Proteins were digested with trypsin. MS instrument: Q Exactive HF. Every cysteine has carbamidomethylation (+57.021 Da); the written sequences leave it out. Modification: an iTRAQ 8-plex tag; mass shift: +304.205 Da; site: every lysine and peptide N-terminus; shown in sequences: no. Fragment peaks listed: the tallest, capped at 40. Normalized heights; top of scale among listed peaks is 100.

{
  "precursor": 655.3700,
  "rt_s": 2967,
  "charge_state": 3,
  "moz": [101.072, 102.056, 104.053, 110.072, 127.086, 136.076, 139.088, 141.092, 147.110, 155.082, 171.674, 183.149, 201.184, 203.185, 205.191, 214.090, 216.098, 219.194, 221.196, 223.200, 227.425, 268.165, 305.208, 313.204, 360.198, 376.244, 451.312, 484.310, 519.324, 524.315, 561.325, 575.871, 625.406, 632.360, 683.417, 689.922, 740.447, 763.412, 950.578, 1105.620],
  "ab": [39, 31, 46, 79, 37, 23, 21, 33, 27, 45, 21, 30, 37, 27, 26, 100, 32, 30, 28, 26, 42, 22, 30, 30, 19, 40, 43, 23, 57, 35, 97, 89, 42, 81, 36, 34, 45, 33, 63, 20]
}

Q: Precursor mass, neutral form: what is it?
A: First m/z − 1.00728, then × 3: 1963.088 Da.

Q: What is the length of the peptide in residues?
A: A total of 17 residues.

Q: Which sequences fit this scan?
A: AGQAMPGPPLGPILGQR (very high, 99%)

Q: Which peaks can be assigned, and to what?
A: 360.198 y3+, 683.417 y6+, 740.447 y7+, 950.578 y9+, 524.315 y10++, 376.244 b1+, 561.325 b3+, 632.360 b4+, 763.412 b5+, 268.165 internal PLG, 101.072 imm Q, 104.053 imm M

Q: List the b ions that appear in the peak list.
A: b1, b3, b4 and b5.

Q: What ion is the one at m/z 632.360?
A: At m/z 632.360: b4+, corresponding to the first 4 residues (AGQA), charge 1+.